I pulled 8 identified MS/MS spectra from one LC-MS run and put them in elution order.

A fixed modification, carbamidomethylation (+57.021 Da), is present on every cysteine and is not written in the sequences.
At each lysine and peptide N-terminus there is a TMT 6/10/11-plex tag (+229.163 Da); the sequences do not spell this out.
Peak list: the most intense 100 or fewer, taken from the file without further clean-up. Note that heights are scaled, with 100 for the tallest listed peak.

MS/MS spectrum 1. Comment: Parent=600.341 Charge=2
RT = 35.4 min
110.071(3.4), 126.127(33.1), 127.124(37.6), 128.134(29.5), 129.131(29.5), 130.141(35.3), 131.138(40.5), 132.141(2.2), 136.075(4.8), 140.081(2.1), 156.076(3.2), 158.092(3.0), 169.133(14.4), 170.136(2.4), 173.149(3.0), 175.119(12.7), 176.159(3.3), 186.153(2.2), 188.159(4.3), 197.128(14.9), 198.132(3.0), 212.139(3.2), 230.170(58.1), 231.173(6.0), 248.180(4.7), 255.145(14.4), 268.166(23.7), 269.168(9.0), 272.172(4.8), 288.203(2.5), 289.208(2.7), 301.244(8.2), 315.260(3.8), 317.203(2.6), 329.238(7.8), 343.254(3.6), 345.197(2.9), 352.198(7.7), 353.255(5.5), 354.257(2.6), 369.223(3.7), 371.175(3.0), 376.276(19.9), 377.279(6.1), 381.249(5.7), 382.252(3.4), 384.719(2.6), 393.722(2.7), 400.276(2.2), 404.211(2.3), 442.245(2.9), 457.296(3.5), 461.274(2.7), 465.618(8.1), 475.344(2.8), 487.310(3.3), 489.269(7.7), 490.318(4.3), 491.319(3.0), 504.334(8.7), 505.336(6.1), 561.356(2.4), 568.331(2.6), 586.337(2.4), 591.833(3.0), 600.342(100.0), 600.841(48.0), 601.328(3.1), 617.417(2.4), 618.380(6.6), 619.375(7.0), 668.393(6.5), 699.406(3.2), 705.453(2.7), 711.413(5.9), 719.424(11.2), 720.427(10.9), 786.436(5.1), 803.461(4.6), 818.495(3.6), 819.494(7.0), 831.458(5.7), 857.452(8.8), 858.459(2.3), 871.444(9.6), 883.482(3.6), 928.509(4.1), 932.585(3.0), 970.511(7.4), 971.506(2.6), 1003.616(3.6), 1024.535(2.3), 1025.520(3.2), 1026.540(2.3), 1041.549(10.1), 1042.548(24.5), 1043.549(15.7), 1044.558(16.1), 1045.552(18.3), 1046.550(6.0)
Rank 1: VCPISAAPR
Chance of being right: 0.99
Bonds covered: 6 of 8; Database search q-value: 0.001; Organism: Mus musculus
Identified fragments: 126.127 [reporter]; 127.124 [reporter]; 128.134 [reporter]; 129.131 [reporter]; 130.141 [reporter]; 131.138 [reporter]; 132.141 [reporter iso1]; 158.092 [y1-NH3]; 175.119 [y1]; 230.170 [cleaved tag]; 231.173 [cleaved tag iso1]; 255.145 [y2-NH3]; 272.172 [y2]; 301.244 [a1]; 329.238 [b1]; 461.274 [a2]; 489.269 [b2]; 591.833 [precursor-NH3^2]; 600.342 [precursor^2]; 600.841 [precursor^2 iso1]; 699.406 [b4]; 711.413 [y7]; 786.436 [b5]; 871.444 [y8]; 928.509 [b7]

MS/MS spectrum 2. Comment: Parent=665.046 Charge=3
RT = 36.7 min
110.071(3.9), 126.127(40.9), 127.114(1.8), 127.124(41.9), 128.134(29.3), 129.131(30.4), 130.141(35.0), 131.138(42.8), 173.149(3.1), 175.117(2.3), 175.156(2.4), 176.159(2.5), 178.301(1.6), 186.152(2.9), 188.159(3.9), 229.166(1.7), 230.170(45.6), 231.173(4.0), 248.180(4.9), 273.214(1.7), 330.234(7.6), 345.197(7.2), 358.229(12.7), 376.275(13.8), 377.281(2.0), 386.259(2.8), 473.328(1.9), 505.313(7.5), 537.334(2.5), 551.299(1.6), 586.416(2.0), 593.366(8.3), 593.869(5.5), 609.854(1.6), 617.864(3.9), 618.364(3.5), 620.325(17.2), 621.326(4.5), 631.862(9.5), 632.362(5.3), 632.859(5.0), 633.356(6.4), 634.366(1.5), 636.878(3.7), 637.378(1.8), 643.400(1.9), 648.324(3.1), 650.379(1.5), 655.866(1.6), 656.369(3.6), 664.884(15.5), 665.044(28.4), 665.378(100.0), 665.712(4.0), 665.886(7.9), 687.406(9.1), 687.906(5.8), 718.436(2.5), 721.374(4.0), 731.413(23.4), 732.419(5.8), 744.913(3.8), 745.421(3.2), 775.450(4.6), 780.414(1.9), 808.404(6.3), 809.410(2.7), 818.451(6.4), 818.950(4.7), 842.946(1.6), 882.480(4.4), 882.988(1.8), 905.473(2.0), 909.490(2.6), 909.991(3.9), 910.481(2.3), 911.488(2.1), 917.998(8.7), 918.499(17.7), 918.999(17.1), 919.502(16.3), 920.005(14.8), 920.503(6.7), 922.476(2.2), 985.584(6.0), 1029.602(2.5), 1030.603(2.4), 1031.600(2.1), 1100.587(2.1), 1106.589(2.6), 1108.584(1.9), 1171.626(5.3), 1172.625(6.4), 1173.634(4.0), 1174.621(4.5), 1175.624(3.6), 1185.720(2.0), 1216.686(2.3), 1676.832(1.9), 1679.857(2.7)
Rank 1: QFDTSPKPEEK
Chance of being right: 0.99
Bonds covered: 7 of 10; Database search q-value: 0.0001; Organism: Mus musculus
Identified fragments: 126.127 [reporter]; 127.124 [reporter]; 128.134 [reporter]; 129.131 [reporter]; 130.141 [reporter]; 131.138 [reporter]; 230.170 [cleaved tag]; 231.173 [cleaved tag iso1]; 330.234 [a1]; 358.229 [b1]; 376.275 [y1]; 377.281 [y1 iso1]; 505.313 [y2]; 593.366 [y6^2]; 593.869 [y6^2 iso1]; 620.325 [b3]; 621.326 [b3 iso1]; 631.862 [b7^2]; 632.362 [b7^2 iso1]; 632.859 [b7^2 iso2]; 633.356 [b7^2 iso3]; 636.878 [y7^2]; 637.378 [y7^2 iso1]; 643.400 [int TSPK]; 665.044 [precursor^3]; 687.406 [y8^2]; 687.906 [y8^2 iso1]; 721.374 [b4]; 731.413 [y4]; 732.419 [y4 iso1]; 744.913 [b9^2]; 745.421 [b9^2 iso1]; 780.414 [a5]; 808.404 [b5]; 809.410 [b5 iso1]; 818.451 [y10^2]; 818.950 [y10^2 iso1]; 1185.720 [y6]

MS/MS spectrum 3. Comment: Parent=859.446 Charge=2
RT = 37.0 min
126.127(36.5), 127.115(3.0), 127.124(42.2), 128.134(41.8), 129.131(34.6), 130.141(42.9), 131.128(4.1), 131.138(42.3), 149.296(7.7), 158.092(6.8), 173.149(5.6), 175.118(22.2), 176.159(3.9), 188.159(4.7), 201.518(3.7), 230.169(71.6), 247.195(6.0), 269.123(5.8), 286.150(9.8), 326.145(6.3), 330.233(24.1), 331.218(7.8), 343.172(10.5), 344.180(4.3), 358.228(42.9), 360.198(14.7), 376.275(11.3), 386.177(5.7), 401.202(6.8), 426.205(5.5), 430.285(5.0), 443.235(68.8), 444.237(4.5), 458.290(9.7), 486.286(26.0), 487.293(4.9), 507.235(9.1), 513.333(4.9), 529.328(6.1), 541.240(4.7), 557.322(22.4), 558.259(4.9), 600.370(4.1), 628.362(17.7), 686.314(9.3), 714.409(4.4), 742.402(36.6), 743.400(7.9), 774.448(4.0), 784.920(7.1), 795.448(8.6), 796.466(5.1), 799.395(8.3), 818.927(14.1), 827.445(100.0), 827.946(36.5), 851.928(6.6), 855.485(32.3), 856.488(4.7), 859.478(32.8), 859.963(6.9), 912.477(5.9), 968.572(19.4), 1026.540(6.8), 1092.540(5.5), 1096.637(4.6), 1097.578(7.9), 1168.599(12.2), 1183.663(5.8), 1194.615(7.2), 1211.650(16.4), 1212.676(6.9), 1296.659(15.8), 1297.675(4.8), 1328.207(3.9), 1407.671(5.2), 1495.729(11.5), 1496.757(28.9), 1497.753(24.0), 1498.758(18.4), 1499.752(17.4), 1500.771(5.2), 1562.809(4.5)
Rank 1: QQAANLLQDM(ox)GQR
Chance of being right: 0.95
Bonds covered: 11 of 12; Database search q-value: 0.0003
Identified fragments: 126.127 [reporter]; 127.124 [reporter]; 128.134 [reporter]; 129.131 [reporter]; 130.141 [reporter]; 131.138 [reporter]; 158.092 [y1-NH3]; 175.118 [y1]; 230.169 [cleaved tag]; 286.150 [y2-NH3]; 330.233 [a1]; 343.172 [y3-NH3]; 358.228 [b1]; 360.198 [y3]; 443.235 [y4-CH4SO]; 444.237 [y4-CH4SO iso1]; 458.290 [a2]; 486.286 [b2]; 487.293 [b2 iso1]; 507.235 [y4]; 529.328 [a3]; 557.322 [b3]; 558.259 [y5-CH4SO]; 600.370 [a4]; 628.362 [b4]; 714.409 [a5]; 742.402 [b5]; 743.400 [b5 iso1]; 827.445 [precursor-CH4SO^2]; 827.946 [precursor-CH4SO^2 iso1]; 855.485 [b6]; 856.488 [b6 iso1]; 968.572 [b7]; 1096.637 [b8]; 1168.599 [y11-CH4SO]; 1183.663 [a9]; 1194.615 [b9-NH3]; 1211.650 [b9]; 1296.659 [y12-CH4SO]

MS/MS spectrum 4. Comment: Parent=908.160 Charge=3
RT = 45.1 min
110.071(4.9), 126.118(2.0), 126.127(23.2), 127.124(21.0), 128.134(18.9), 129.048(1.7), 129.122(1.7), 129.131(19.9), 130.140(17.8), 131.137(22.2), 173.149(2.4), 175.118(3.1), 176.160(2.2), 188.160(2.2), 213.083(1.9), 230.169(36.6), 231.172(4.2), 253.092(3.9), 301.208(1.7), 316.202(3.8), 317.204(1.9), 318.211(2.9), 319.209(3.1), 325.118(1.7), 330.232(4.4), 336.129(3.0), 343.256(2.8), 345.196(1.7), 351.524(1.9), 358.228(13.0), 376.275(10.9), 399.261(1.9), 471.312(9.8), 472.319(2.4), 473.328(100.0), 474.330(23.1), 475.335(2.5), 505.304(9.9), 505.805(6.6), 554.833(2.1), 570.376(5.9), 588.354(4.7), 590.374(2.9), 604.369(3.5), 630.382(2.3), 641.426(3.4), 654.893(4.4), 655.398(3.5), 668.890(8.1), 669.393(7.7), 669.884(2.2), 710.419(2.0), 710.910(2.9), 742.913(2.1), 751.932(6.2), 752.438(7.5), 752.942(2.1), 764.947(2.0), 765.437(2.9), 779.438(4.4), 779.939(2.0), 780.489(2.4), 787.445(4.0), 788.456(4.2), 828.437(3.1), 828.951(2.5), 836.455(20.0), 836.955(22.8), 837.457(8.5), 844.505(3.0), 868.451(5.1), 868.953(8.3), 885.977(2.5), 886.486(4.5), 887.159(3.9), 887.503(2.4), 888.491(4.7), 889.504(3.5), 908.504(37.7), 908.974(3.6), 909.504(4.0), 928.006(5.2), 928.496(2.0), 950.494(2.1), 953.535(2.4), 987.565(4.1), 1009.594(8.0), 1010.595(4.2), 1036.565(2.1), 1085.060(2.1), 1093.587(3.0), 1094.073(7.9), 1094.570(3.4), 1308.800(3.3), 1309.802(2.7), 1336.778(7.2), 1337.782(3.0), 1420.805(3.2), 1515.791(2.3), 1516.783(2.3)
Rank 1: QLVARPDVVEM(ox)HDVTAQDPK
Chance of being right: 0.99
Bonds covered: 15 of 19; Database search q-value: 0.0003
Identified fragments: 110.071 [immonium H]; 126.118 [reporter]; 126.127 [reporter]; 127.124 [reporter]; 128.134 [reporter]; 129.131 [reporter]; 130.140 [reporter]; 131.137 [reporter]; 230.169 [cleaved tag]; 231.172 [cleaved tag iso1]; 253.092 [int HD]; 330.232 [a1]; 358.228 [b1]; 376.275 [y1]; 399.261 [b5^2]; 471.312 [b2]; 472.319 [b2 iso1]; 473.328 [y2]; 474.330 [y2 iso1]; 475.335 [y2 iso2]; 505.304 [b7^2]; 505.805 [b7^2 iso1]; 554.833 [b8^2]; 570.376 [b3]; 588.354 [y3]; 604.369 [b9^2]; 641.426 [b4]; 668.890 [b10^2]; 669.393 [b10^2 iso1]; 780.489 [b5-NH3]; 787.445 [y5]; 868.451 [b13^2]; 868.953 [b13^2 iso1]; 888.491 [y6]; 987.565 [y7]; 1009.594 [b7]; 1010.595 [b7 iso1]; 1336.778 [b10]; 1337.782 [b10 iso1]

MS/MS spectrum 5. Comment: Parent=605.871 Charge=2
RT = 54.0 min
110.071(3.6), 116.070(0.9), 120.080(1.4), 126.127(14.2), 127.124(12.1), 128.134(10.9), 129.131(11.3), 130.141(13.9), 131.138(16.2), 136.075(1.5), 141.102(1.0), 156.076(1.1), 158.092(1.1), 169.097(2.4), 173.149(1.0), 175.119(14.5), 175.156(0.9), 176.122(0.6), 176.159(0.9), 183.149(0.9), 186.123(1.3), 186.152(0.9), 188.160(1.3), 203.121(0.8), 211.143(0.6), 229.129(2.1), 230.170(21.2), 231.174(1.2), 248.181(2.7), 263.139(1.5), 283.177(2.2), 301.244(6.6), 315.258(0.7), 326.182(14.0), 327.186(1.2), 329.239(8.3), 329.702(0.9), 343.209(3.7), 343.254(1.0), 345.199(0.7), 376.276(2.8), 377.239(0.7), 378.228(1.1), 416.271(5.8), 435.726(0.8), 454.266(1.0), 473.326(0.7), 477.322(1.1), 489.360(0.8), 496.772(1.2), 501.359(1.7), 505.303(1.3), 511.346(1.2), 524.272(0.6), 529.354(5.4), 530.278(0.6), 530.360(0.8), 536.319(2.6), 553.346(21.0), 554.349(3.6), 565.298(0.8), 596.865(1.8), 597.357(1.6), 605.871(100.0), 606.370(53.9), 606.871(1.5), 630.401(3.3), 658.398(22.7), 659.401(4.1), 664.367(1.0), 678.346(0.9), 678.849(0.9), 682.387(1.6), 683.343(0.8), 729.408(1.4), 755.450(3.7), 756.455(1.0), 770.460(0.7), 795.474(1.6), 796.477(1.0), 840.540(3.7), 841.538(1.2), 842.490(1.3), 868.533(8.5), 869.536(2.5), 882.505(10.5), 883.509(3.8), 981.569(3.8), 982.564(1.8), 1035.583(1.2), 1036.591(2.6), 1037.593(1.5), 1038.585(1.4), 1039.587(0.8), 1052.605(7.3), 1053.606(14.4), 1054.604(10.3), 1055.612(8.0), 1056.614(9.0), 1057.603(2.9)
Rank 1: VSLEPLPAR
Chance of being right: 0.99
Bonds covered: 7 of 8; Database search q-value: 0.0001
Identified fragments: 126.127 [reporter]; 127.124 [reporter]; 128.134 [reporter]; 129.131 [reporter]; 130.141 [reporter]; 131.138 [reporter]; 141.102 [int PA-CO]; 158.092 [y1-NH3]; 169.097 [int PA]; 175.119 [y1]; 176.122 [y1 iso1]; 183.149 [int PL-CO]; 211.143 [int PL]; 229.129 [y2-NH3]; 230.170 [cleaved tag]; 231.174 [cleaved tag iso1]; 301.244 [a1]; 326.182 [y3-NH3]; 327.186 [y3-NH3 iso1]; 329.239 [b1]; 343.209 [y3]; 416.271 [b2]; 501.359 [a3]; 511.346 [b3-H2O]; 529.354 [b3]; 530.360 [b3 iso1]; 536.319 [y5-NH3]; 553.346 [y5]; 554.349 [y5 iso1]; 596.865 [precursor-H2O^2]; 597.357 [precursor-NH3^2]; 605.871 [precursor^2]; 606.370 [precursor^2 iso1]; 606.871 [precursor^2 iso2]; 630.401 [a4]; 658.398 [b4]; 659.401 [b4 iso1]; 682.387 [y6]; 755.450 [b5]; 756.455 [b5 iso1]; 795.474 [y7]; 796.477 [y7 iso1]; 840.540 [a6]; 841.538 [a6 iso1]; 868.533 [b6]; 869.536 [b6 iso1]; 882.505 [y8]; 883.509 [y8 iso1]

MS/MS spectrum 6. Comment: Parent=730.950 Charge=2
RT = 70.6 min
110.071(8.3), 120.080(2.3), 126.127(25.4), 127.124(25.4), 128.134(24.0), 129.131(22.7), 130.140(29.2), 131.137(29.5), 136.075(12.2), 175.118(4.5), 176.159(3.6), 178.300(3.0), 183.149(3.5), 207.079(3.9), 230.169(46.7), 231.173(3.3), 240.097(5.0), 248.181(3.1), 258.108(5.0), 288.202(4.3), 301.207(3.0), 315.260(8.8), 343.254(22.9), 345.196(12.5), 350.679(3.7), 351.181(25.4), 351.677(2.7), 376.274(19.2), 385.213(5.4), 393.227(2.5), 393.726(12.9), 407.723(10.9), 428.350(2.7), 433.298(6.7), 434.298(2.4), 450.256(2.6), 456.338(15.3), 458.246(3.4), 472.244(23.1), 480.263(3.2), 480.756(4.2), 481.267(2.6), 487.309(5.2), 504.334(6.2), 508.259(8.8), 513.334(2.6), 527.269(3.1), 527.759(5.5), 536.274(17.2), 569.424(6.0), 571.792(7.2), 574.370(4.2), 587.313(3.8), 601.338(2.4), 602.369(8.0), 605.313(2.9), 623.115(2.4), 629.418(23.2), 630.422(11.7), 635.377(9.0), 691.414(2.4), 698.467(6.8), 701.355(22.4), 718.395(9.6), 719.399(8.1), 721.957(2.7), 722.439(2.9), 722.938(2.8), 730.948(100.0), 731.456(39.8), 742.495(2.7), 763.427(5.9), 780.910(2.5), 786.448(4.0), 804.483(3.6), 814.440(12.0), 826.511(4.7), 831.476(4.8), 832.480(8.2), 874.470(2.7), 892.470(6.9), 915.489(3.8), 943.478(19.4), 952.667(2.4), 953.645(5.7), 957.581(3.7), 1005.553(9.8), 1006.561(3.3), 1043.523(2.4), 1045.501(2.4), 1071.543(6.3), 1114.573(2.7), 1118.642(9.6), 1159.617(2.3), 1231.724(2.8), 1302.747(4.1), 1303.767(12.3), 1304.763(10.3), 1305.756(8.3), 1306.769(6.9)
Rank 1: LILEQMQK
Chance of being right: 0.99
Bonds covered: 7 of 7; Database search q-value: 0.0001
Identified fragments: 126.127 [reporter]; 127.124 [reporter]; 128.134 [reporter]; 129.131 [reporter]; 130.140 [reporter]; 131.137 [reporter]; 230.169 [cleaved tag]; 231.173 [cleaved tag iso1]; 315.260 [a1]; 343.254 [b1]; 376.274 [y1]; 428.350 [a2]; 456.338 [b2]; 487.309 [y2-NH3]; 504.334 [y2]; 569.424 [b3]; 635.377 [y3]; 698.467 [b4]; 721.957 [precursor-H2O^2]; 722.439 [precursor-NH3^2]; 722.938 [precursor-NH3^2 iso1]; 730.948 [precursor^2]; 731.456 [precursor^2 iso1]; 763.427 [y4]; 826.511 [b5]; 874.470 [y5-H2O]; 892.470 [y5]; 957.581 [b6]; 1005.553 [y6]; 1006.561 [y6 iso1]; 1118.642 [y7]

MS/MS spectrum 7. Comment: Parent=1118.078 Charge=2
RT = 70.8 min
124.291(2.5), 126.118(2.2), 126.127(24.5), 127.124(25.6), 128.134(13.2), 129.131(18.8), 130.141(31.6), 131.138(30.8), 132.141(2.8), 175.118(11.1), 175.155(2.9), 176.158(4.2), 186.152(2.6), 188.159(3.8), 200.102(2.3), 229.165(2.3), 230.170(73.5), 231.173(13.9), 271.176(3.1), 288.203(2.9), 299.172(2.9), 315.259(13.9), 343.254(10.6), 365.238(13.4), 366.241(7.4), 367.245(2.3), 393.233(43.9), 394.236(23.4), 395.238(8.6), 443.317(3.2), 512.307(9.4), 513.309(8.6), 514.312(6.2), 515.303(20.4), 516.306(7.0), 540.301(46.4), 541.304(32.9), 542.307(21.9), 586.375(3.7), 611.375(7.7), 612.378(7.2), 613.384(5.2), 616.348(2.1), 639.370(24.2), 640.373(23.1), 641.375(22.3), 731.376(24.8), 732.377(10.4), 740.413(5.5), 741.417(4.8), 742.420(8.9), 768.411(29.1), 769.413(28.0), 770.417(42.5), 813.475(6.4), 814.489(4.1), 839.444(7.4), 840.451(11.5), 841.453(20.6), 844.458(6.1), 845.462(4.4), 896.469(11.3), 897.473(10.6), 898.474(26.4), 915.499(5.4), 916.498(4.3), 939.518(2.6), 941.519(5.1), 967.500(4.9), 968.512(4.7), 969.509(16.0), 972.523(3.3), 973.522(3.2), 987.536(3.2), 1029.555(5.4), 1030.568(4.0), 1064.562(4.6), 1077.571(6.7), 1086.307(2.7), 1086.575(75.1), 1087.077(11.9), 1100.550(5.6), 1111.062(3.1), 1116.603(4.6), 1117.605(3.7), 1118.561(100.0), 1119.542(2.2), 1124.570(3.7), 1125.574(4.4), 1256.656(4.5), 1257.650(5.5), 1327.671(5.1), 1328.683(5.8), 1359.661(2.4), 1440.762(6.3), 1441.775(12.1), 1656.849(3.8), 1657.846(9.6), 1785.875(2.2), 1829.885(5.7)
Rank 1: IGDTDLAGM(ox)SSEQVAQVLR
Chance of being right: 0.99
Bonds covered: 11 of 18; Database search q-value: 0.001
Identified fragments: 126.118 [reporter]; 126.127 [reporter]; 127.124 [reporter]; 128.134 [reporter]; 129.131 [reporter]; 130.141 [reporter]; 131.138 [reporter]; 132.141 [reporter iso1]; 175.118 [y1]; 230.170 [cleaved tag]; 231.173 [cleaved tag iso1]; 271.176 [y2-NH3]; 288.203 [y2]; 315.259 [a1]; 343.254 [b1]; 515.303 [b3]; 516.306 [b3 iso1]; 586.375 [y5]; 616.348 [b4]; 731.376 [b5]; 732.377 [b5 iso1]; 844.458 [b6]; 845.462 [b6 iso1]; 915.499 [b7]; 916.498 [b7 iso1]; 972.523 [b8]; 973.522 [b8 iso1]; 1029.555 [y9]; 1256.656 [y12-CH4SO]; 1257.650 [y12-CH4SO iso1]; 1656.849 [y16-CH4SO]

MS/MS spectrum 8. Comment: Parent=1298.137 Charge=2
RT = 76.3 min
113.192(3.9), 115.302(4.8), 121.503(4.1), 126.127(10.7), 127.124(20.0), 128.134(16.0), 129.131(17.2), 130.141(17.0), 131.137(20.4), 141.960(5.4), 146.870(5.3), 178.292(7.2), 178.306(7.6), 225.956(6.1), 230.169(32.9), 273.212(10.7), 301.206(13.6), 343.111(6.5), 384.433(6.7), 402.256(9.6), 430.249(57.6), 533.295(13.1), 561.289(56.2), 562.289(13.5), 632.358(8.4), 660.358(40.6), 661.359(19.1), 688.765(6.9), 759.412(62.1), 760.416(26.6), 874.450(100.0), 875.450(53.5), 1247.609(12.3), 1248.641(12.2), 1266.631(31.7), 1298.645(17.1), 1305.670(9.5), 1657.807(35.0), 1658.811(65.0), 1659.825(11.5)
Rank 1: AEMVVDPETM(ox)PYLDIANQTGR
Chance of being right: 0.90
Bonds covered: 5 of 20; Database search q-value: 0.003; Organism: Mus musculus
Identified fragments: 126.127 [reporter]; 127.124 [reporter]; 128.134 [reporter]; 129.131 [reporter]; 130.141 [reporter]; 131.137 [reporter]; 230.169 [cleaved tag]; 273.212 [a1]; 301.206 [b1]; 402.256 [a2]; 430.249 [b2]; 533.295 [a3]; 561.289 [b3]; 562.289 [b3 iso1]; 632.358 [a4]; 660.358 [b4]; 661.359 [b4 iso1]; 874.450 [b6]; 875.450 [b6 iso1]; 1657.807 [y15-CH4SO]; 1658.811 [y15-CH4SO iso1]; 1659.825 [y15-CH4SO iso2]

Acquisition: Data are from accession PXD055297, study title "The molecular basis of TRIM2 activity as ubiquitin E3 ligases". Organisms in this study: Homo sapiens and Mus musculus. Sample details: method: TMT isobaric labelling, high pH reversed-phase fractionation, nanoLC-MS/MS DDA; fraction: fraction 11. Proteolysis: trypsin. MS2 fragmentation method: HCD.